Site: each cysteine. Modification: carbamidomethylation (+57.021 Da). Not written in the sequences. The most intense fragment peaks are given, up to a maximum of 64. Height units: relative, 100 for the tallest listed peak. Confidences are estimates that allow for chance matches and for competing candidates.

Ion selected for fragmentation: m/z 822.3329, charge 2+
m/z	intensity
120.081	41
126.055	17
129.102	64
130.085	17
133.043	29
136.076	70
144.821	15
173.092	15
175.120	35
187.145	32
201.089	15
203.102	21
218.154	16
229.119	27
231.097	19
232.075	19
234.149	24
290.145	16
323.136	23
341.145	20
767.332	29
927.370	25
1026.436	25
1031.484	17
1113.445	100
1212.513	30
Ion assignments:
C(cam) immonium	133.04
Y immonium	136.08
a2+	173.09
y1+	175.12
b2+	201.09
int AC	232.08
y6+	767.33
y7+	927.37
y8+	1113.45
y9+	1212.51
Assignment: EAACVWCNGEEYR
Certainty: secure
Monoisotopic mass: 1642.6504 Da
Matched intensity: 48%
Bonds covered: 6 of 12
Source protein: Hepatocyte growth factor-like protein (MST1, P26927)
Taxon: Homo sapiens
Residues the ladder does not order: E1-A2, A3-C4, N8-Y12

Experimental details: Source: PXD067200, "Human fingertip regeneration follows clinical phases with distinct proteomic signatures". Sample organism: Homo sapiens. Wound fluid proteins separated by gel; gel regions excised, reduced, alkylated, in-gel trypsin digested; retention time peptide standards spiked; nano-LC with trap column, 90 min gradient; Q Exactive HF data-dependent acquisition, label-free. Experimental condition: material: wound fluid; clinical group: fingertip amputation wound; treatment: silicone finger cap. Digestion of the proteins employed trypsin. Acquired on Q Exactive HF.